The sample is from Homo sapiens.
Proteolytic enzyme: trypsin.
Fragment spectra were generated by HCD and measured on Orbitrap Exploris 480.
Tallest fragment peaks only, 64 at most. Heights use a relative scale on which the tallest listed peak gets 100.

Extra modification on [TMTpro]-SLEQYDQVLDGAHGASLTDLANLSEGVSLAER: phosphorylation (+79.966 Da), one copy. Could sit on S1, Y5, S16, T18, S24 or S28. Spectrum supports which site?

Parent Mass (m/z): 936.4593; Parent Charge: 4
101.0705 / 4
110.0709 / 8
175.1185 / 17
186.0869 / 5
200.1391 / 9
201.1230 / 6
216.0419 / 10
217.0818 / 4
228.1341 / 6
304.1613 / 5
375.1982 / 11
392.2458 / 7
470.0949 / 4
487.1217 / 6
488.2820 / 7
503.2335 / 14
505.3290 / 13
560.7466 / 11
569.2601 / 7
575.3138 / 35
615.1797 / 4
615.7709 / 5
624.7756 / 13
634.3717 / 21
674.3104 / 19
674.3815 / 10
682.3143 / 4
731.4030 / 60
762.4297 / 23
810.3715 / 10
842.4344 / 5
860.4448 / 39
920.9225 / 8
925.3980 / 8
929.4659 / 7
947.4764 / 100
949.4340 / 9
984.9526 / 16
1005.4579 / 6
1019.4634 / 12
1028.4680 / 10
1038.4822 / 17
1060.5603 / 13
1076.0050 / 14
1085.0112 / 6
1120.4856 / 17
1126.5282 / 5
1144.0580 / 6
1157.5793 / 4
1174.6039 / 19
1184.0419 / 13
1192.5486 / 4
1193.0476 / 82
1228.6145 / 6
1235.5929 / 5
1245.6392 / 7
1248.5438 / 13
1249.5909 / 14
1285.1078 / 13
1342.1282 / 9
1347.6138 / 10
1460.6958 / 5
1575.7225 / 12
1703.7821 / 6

The modification must be on Y5, not on S1, to fit b2 at 505.3290, b3 at 634.3717 and b4 at 762.4297. Y5 accounts for b15++ at 984.9526, b6 at 1120.4856 and b7 at 1248.5438, which S16 cannot do. The modification must be on Y5, not on T18, to fit b15++ at 984.9526, b6 at 1120.4856 and b7 at 1248.5438. Y5 is the modified position, so the peptide reads [TMTpro]-SLEQY[Phospho]DQVLDGAHGASLTDLANLSEGVSLAER.

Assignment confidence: near certain, 99%
Ions assigned:
immonium Q 101.07
immonium H 110.07
y1 175.12
internal-AN 186.09
internal-QV-CO 200.14
internal-SL 201.12
immonium Y(ph) 216.04
internal-TD 217.08
internal-QV 228.13
y2 304.16
y3 375.20
b1 392.25
internal-QY[Phospho]D 487.12
y4 488.28
b2 505.33
y5 575.31
internal-QY[Phospho]DQ 615.18
b3 634.37
y6 674.38
y7 731.40
b4 762.43
y30++++ 810.37
y8-H2O 842.43
y8 860.44
b13++ 920.92
y9-H2O 929.47
y9 947.48
b14++ 949.43
b15++ 984.95
b5 1005.46
b16-H2O++ 1019.46
b16++ 1028.47
y10 1060.56
b17-H2O++ 1076.01
b17++ 1085.01
b6 1120.49
b18-H2O++ 1126.53
y11-NH3 1157.58
y11 1174.60
b19-H2O++ 1184.04
b19++ 1193.05
y12-NH3 1228.61
y12 1245.64
b7 1248.54
b20++ 1249.59
b21++ 1285.11
b22++ 1342.13
b8 1347.61
b9 1460.70
b10 1575.72
b12 1703.78